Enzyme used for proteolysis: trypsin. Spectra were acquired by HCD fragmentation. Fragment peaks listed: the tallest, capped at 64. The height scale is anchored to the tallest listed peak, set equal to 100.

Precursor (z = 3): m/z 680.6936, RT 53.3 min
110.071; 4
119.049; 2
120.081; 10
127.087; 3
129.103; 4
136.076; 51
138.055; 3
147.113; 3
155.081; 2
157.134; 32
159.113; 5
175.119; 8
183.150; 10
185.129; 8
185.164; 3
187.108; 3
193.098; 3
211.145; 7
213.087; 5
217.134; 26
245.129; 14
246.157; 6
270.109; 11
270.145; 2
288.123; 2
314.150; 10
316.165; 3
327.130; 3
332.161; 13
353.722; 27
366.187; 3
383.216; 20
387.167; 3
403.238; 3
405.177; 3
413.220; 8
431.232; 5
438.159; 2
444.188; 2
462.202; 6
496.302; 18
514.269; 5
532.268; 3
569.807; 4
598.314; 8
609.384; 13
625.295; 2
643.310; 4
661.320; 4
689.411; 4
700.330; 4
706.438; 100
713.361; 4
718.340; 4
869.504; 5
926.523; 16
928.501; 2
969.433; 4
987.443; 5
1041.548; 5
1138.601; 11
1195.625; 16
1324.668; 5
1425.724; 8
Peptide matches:
1) ALPFSVTEGPDGYPLIHAR - high
Modifications: none; Chemical formula: C94H142N24O27; Share of listed intensity explained: 86%; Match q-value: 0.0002; Measured neutral mass: 2039.059 Da; Stretches of unproven order: A1-L2, P3-V6
What each peak is:
110.071; 4 "imm. H"
119.049; 2 "?"
120.081; 10 "imm. F"
127.087; 3 "int GP-CO"
129.103; 4 "?"
136.076; 51 "imm. Y"
138.055; 3 "?"
147.113; 3 "?"
155.081; 2 "int GP"
157.134; 32 "a2+"
159.113; 5 "int SV-CO"
175.119; 8 "y1+"
183.150; 10 "int LP-CO"
185.129; 8 "b2+"
185.164; 3 "?"
187.108; 3 "int SV"
193.098; 3 "?"
211.145; 7 "int LP"
213.087; 5 "int PD"
217.134; 26 "int PF-CO"
245.129; 14 "int PF"
246.157; 6 "y2+"
270.109; 11 "int GPD"
270.145; 2 "?"
288.123; 2 "?"
314.150; 10 "int PFS-H2O"
316.165; 3 "?"
327.130; 3 "int GPDG"
332.161; 13 "int PFS"
353.722; 27 "y6++"
366.187; 3 "y3-NH3+"
383.216; 20 "y3+"
387.167; 3 "?"
403.238; 3 "?"
405.177; 3 "?"
413.220; 8 "?"
431.232; 5 "int PFSV"
438.159; 2 "?"
444.188; 2 "?"
462.202; 6 "?"
496.302; 18 "y4+"
514.269; 5 "?"
532.268; 3 "?"
569.807; 4 "y10++"
598.314; 8 "y11++"
609.384; 13 "y5+"
625.295; 2 "?"
643.310; 4 "int PDGYPL"
661.320; 4 "int PFSVTE"
689.411; 4 "y6-NH3+"
700.330; 4 "?"
706.438; 100 "y6+"
713.361; 4 "y13++"
718.340; 4 "?"
869.504; 5 "y7+"
926.523; 16 "y8+"
928.501; 2 "?"
969.433; 4 "?"
987.443; 5 "?"
1041.548; 5 "y9+"
1138.601; 11 "y10+"
1195.625; 16 "y11+"
1324.668; 5 "y12+"
1425.724; 8 "y13+"